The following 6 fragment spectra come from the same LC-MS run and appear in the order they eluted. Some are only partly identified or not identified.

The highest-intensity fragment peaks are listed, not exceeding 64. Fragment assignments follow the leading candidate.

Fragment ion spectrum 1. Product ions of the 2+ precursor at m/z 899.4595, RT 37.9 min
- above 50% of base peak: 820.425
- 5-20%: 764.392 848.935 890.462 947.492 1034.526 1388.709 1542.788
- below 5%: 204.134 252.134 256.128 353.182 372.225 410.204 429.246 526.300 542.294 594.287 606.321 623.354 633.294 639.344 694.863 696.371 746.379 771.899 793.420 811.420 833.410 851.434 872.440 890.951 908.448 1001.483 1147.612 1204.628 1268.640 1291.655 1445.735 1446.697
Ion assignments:
y2: 204.13
GPP internal: 252.13
b3: 256.13
b4: 353.18
y4: 372.23
b5: 410.20
y5: 429.25
y6: 542.29
b7: 594.29
b8-H2O: 633.29
y7: 639.34
y16++: 694.86
y8: 696.37
b9-H2O: 746.38
b9: 764.39
y18++: 771.90
y9: 793.42
y19-H2O++: 811.42
y19++: 820.43
b10-H2O: 833.41
y20++: 848.94
b10: 851.43
y10: 890.46
precursor-NH3++: 890.95
b11: 908.45
y11: 947.49
y12: 1034.53
y13: 1147.61
y14: 1204.63
y15: 1291.66
y16: 1388.71
y17: 1445.74
y18: 1542.79
Leading candidate: TGPPGPSGISGPPGPP(+15.99)GPAGK
Conf.: likely

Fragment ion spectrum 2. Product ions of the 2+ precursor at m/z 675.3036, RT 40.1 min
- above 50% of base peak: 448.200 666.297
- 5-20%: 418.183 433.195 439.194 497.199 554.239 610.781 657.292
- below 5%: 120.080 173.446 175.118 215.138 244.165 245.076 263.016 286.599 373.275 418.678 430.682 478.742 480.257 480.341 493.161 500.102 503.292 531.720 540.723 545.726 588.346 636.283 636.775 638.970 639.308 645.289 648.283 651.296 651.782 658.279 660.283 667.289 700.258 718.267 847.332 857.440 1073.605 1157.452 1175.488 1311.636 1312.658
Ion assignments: none made
Leading candidate: not identified

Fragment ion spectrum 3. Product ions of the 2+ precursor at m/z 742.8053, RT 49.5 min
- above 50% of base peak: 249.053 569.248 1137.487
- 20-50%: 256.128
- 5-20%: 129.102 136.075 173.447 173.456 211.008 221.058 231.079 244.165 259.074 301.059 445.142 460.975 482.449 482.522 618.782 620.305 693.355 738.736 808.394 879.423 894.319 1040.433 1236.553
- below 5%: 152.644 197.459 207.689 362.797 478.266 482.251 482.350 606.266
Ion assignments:
y1-H2O: 129.10
a2: 221.06
PC(+58.01)-CO internal: 231.08
y2: 244.17
b2: 249.05
PC(+58.01) internal: 259.07
PC(+58.01)AD internal: 445.14
y4: 478.27
y10++: 569.25
y11++: 618.78
y6: 693.36
y8: 879.42
y9: 1040.43
y10: 1137.49
y11: 1236.55
Leading candidate: SC(+58.01)VPC(+58.01)ADQSSFPK
Conf.: near certain
Bonds covered: 7 of 12; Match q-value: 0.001; Protein match: Serotransferrin (TF, Q29443); Taxon: Bos taurus

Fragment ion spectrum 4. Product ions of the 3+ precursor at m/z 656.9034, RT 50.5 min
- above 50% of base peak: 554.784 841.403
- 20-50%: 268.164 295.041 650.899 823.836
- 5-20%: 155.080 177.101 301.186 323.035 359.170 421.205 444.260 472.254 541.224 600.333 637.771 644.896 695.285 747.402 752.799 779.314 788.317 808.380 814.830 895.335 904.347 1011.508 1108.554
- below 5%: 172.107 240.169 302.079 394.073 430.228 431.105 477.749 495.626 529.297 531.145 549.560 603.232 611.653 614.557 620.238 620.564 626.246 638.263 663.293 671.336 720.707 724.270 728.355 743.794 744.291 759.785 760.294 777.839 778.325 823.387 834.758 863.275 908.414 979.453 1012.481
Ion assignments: none made
Leading candidate: unknown

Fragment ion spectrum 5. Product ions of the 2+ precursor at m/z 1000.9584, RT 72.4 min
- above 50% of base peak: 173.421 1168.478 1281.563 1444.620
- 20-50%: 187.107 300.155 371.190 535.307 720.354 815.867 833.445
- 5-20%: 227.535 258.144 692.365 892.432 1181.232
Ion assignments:
AK(+58.01) internal: 258.14
b3: 300.16
b4: 371.19
y5: 535.31
b6: 720.35
y13++: 815.87
b7: 833.45
y8: 892.43
y10: 1168.48
y11: 1281.56
y12: 1444.62
Leading candidate: ADLAK(+58.01)YIC(+58.01)DNQDTISSK
Conf.: toss-up

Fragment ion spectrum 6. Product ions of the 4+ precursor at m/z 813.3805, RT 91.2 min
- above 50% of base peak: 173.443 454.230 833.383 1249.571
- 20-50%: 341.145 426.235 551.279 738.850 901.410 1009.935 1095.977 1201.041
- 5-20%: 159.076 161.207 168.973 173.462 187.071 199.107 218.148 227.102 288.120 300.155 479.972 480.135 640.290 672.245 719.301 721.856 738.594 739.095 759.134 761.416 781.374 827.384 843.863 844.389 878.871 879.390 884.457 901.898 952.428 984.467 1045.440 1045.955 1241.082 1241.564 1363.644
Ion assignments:
a2: 159.08
b2: 187.07
PE-CO internal: 199.11
y2: 218.15
PE internal: 227.10
TAD internal: 288.12
b3: 300.16
PEN internal: 341.15
IPEN internal: 454.23
PENLP internal: 551.28
b6: 640.29
y25++++: 738.59
y25++++ isotope: 738.85
y25++++ 2nd isotope: 739.10
y21+++: 833.38
y14++: 878.87
y15++: 952.43
y25+++: 984.47
y16++: 1009.94
y17++: 1045.44
y18++: 1095.98
y20++: 1201.04
b22-H2O++: 1241.08
b22-NH3++: 1241.56
y21++: 1249.57
Leading candidate: DAIPENLPPLTADFAEDKDVC(+58.01)K(+58.01)NYQEAK
Conf.: long shot
Other contenders: DAIPENLPPLTADFAEDK(+58.01)DVC(+58.01)KNYQEAK [long shot]

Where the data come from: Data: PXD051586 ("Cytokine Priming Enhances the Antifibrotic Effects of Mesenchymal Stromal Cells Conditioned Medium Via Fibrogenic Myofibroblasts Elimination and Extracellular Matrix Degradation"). The biological source of the sample is Homo sapiens. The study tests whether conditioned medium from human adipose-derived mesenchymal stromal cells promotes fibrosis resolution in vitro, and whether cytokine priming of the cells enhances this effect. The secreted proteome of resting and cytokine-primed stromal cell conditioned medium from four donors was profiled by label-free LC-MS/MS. Sample details: strain: adipose-derived mesenchymal stromal cells; material: conditioned medium; treatment: none (resting); extract: proteins retained on 3 kDa filter. Digest: trypsin. Source instrument: Orbitrap Fusion.